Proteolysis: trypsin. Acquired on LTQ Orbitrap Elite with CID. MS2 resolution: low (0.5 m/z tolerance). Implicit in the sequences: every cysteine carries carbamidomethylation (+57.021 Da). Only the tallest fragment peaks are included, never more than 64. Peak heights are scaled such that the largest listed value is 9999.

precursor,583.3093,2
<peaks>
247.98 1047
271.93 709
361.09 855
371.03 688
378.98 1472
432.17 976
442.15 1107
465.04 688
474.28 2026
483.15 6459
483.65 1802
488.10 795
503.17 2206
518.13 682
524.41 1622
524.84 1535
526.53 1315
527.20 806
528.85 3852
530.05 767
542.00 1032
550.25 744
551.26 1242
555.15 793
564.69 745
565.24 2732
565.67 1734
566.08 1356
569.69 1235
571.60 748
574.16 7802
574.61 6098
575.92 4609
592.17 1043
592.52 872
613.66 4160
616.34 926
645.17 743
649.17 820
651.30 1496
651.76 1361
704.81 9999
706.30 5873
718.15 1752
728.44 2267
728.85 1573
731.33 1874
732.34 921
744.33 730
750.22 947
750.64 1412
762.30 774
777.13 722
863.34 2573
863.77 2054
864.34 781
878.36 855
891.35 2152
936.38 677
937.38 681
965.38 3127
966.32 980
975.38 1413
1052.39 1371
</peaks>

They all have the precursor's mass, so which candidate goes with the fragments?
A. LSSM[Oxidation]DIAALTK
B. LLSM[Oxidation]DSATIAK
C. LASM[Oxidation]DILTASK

Choose A, LSSM[Oxidation]DIAALTK.

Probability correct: 99%
Annotated peaks: {"247.98": "y2", "361.09": "y3", "432.17": "y4", "503.17": "y5", "616.34": "y6", "731.33": "y7", "878.36": "y8", "965.38": "y9", "483.15": "y9++", "1052.39": "y10", "550.25": "b5", "645.17": "b6-H2O", "574.16": "precursor-H2O++", "732.34": "y7 M+1", "966.32": "y9 M+1"}